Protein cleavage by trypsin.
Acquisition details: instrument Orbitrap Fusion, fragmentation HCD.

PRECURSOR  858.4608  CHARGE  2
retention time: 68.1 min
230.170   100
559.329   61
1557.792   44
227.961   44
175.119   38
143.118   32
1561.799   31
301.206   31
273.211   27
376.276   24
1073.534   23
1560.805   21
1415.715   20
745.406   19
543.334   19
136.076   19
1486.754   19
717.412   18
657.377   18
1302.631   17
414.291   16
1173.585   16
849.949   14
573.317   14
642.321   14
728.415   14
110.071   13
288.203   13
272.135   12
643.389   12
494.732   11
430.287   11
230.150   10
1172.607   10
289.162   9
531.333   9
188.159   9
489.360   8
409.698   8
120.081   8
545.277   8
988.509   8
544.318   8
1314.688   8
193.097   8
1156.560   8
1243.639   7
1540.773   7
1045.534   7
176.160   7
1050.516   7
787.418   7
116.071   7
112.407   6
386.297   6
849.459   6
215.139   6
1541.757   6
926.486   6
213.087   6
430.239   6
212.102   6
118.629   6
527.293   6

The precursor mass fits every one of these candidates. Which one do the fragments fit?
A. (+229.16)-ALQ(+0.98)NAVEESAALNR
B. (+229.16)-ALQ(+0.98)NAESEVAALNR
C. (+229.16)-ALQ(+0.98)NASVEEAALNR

Choice B ((+229.16)-ALQ(+0.98)NAESEVAALNR). In terms of matched b and y ions, the counts are 15 for A, 18 for B and 15 for C.

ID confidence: 0.99
Labelled peaks: 175.119 (y1), 230.170 (cleaved tag), 272.135 (y2-NH3), 273.211 (a1), 289.162 (y2), 301.206 (b1), 386.297 (a2), 414.291 (b2), 430.239 (y8^2+), 527.293 (y5-NH3), 543.334 (b3), 544.318 (y5), 643.389 (y6), 657.377 (b4), 728.415 (b5), 849.459 (parent-H2O^2+), 849.949 (parent-NH3^2+), 926.486 (b7-H2O), 988.509 (y9), 1045.534 (a8), 1073.534 (b8), 1156.560 (y11-NH3), 1172.607 (b9), 1173.585 (y11), 1243.639 (b10), 1302.631 (y12), 1314.688 (b11), 1415.715 (y13)